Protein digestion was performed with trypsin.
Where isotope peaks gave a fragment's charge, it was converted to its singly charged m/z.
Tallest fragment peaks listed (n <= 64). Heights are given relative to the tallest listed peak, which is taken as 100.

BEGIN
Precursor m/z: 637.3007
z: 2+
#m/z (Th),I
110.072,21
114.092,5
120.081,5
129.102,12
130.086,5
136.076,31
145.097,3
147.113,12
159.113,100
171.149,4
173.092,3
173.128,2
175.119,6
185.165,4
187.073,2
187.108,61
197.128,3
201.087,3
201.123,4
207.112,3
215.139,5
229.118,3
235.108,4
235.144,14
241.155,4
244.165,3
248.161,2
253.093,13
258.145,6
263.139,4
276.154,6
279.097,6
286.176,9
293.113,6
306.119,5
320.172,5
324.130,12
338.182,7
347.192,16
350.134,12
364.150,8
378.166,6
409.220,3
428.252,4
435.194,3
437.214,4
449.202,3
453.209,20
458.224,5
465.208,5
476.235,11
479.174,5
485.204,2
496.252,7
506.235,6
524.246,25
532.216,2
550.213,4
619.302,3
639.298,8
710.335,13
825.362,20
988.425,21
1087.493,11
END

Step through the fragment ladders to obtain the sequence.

A precursor at m/z 637.3007 with charge 2+ means a neutral mass of 1272.587 Da.

Beginning at water plus a proton (19.018), read the y ions from the C-terminus:
y1 147.113: +128.095 = K
y2 276.154: +129.041 = E
y3 347.192: +71.038 = A
y4 476.235: +129.043 = E
y5 639.298: +163.063 = Y
y6 710.335: +71.037 = A
y7 825.362: +115.027 = D
y8 988.425: +163.063 = Y
y9 1087.493: +99.068 = V
From the last y ion up to MH+: 186.10 = maybe S + V; order not shown

b series | from N-terminus | start H+ (1.007):
b2 187.108: +186.101 = maybe S + V; order not shown
b3 286.176: +99.068 = V

Result: {186.101}VYDAYEAEK, incomplete where a mass is shown.

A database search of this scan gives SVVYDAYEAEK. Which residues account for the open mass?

SV accounts for the 186.101 gap (calc. 186.100).
Total: 1272.587 Da calculated, 1272.587 Da from the precursor.

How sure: high
Fragment matches: a2+ (159.113), b2+ (187.108), imm Y (136.076), y8+ (988.425), y7+ (825.362), y3+ (347.192), int(VY-CO) (235.144), y6+ (710.335), y1-H2O+ (129.102), y1+ (147.113), int(YDA) (350.134), y9+ (1087.493), y4+ (476.235), b3+ (286.176), y5+ (639.298), int(AYE) (364.150), int(YE) (293.113), y2-H2O+ (258.145), y2+ (276.154), int(VYD) (378.166), int(YD) (279.097), y1-NH3+ (130.086), int(DAYE) (479.174), y4-H2O+ (458.224), int(AY) (235.108), int(VY) (263.139), int(EA) (201.087), int(EA-CO) (173.092), int(AY-CO) (207.112), int(VYDA) (449.202), int(DA) (187.073)